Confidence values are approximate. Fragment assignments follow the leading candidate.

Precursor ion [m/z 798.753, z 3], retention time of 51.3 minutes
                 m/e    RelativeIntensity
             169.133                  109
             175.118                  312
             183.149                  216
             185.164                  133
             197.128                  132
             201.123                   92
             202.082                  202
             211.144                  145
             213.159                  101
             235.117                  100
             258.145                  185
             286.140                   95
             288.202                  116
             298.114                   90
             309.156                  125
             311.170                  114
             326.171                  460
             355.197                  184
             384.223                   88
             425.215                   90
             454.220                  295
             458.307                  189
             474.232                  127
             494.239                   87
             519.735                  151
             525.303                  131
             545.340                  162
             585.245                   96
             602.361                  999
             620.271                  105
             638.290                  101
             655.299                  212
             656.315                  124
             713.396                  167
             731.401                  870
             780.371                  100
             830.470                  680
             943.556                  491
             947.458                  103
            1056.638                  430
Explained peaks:
- y1, 175.118
- y2, 288.202
- y4, 458.307
- y5, 545.340
- y6, 602.361
- y7, 731.401
- y8, 830.470
- y9, 943.556
- y10, 1056.638
- b2, 202.082
- b6, 655.299
- y7-H2O, 713.396
- b9-H2O, 947.458
- internal PV-CO, 169.133
- internal PL-CO, 183.149
- internal VL-CO, 185.164
- internal PV, 197.128
- internal PL, 211.144
- internal VL, 213.159
- internal SGL, 258.145
- internal VEG, 286.140
- internal PVN, 311.170
- internal PLD, 326.171
- internal PVNN, 425.215
- internal PVNNC[Carbamidomethyl], 585.245
Top candidate: SNPLDQPVNNC[Carbamidomethyl]VLLVEGSGLLR
Probability correct: 99%
Competing matches: nothing close
Molecular formula: C102H172N30O34S; Monoisotopic mass: 2393.2373 Da; Backbone bonds with an ion: 11 of 21; Observed mass: 2393.237 Da; Specificity: one end was not made by the enzyme

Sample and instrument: Conditions of this sample: genotype: wild type. Proteins were subjected to digestion with trypsin. Fragmentation used: HCD.